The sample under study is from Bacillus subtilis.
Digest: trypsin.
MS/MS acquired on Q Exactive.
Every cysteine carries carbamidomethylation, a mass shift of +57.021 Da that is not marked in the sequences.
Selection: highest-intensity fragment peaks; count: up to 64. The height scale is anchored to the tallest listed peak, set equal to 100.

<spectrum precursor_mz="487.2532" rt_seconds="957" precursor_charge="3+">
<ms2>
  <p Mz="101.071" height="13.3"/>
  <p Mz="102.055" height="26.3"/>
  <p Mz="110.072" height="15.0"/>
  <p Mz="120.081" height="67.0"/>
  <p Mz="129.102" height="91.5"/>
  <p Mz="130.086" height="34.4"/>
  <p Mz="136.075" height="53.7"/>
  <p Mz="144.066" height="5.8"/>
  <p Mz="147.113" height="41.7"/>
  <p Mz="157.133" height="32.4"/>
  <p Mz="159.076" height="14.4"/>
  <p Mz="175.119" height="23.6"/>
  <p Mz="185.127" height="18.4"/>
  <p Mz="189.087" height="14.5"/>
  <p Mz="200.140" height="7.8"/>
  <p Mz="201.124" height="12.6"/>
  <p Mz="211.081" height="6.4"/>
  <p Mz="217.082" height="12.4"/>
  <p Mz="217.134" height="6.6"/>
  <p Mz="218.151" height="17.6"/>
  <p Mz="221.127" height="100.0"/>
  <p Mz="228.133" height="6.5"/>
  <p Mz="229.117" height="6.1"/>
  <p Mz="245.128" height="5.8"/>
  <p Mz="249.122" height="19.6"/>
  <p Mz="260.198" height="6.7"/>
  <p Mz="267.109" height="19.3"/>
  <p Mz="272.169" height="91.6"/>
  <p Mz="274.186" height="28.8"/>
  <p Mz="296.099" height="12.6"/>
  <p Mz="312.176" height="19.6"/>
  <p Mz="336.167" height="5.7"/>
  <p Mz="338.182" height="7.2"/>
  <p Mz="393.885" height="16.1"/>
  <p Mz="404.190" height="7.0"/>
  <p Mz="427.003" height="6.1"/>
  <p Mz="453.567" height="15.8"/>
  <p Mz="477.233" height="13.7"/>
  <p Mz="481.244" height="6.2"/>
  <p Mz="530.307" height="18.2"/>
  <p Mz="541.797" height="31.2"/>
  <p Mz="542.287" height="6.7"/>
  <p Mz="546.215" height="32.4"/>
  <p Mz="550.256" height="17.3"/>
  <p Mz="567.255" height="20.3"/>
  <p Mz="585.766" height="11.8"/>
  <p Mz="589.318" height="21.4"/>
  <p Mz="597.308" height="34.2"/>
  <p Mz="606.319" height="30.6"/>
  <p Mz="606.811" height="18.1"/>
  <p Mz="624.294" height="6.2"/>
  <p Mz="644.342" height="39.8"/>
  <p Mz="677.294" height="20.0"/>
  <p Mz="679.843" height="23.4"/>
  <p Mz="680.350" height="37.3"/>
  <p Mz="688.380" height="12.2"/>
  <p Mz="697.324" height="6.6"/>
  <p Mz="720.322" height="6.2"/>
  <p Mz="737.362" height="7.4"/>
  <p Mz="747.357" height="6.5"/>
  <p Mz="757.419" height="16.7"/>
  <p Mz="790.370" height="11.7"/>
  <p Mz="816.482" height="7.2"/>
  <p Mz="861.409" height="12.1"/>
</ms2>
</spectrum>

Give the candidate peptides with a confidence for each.
TFEHEKVEELAK
Conf.: 99%

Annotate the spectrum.
imm E: 102.06
imm H: 110.07
imm F: 120.08
y1-H2O+: 129.10
y1-NH3+: 130.09
y1+: 147.11
y2-H2O+: 200.14
y2-NH3+: 201.12
y2+: 218.15
a2+: 221.13
b2+: 249.12
y11+++: 453.57
precursor-H2O+++: 481.24
y9++: 541.80
y5+: 589.32
y10-H2O++: 597.31
y10++: 606.32
y11++: 679.84
y11++ iso1: 680.35
y6+: 688.38
y7+: 816.48